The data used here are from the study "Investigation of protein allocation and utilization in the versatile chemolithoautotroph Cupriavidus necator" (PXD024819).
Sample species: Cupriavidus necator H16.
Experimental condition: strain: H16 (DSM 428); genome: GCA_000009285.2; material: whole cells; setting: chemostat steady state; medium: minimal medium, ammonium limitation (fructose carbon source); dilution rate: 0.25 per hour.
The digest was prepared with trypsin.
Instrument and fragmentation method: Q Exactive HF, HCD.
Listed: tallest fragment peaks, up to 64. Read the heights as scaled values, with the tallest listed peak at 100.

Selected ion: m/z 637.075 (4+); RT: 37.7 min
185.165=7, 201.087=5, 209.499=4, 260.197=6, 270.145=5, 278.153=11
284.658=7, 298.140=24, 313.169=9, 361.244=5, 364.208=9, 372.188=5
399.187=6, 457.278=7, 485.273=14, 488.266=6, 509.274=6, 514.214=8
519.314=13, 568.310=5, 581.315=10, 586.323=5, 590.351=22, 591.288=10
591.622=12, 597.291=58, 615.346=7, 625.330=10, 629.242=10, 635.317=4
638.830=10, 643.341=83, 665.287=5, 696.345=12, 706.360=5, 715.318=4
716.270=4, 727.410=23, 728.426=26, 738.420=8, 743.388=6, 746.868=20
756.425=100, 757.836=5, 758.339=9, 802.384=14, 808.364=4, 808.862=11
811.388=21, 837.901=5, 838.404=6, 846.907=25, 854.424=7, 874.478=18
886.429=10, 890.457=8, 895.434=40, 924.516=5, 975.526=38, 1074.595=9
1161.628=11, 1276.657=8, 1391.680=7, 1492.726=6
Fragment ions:
y2 +LK: 260.197
y3 +T: 361.244
y5 +GT: 519.314
y6 +A: 590.351
y7 +H: 727.410
y7^2+: 364.208
y8 +F: 874.478
y9 +T: 975.526
y9^2+: 488.266
y10 +V: 1074.595
y11 +S: 1161.628
y11^2+: 581.315
y12 +D: 1276.657
y12^2+: 638.830
y13 +D: 1391.680
y13^2+: 696.345
y14 +T: 1492.726
y14^2+: 746.868
y15^2+ +E: 811.388
y16^2+ +A: 846.907
y17^2+ +P: 895.434
y17^3+: 597.291
b4: 372.188
b5 +I: 485.273
b6 +T: 586.323
b7 +G: 643.341
b8 +I: 756.425
b10 +PA: 924.516
b13^2+ +ETD: 635.317
y15-H2O^2+: 802.384
y16-H2O^2+: 837.901
y17-H2O^2+: 886.429
b6-H2O: 568.310
b6-H2O^2+: 284.658
b7-H2O: 625.330
b7-H2O^2+: 313.169
b8-H2O: 738.420
a5: 457.278
a7: 615.346
a8: 728.426
int. AE: 201.087
int. PAE: 298.140
int. PAET: 399.187
int. PAETD: 514.214
int. PAETDD: 629.242
y16-H2O^2+ M+1: 838.404
Peptide matches:
1. KGDAITGIPAETDDSVTFHAGTTLK (0.99)
Explained intensity: 86% | Cleavages seen: 19 of 24 | Protein: Phosphoribosylamine--glycine ligase (purD, Q0KD60) | Location: 345-369 | Stretches of unproven order: K1-A4, G21-T22, L24-K25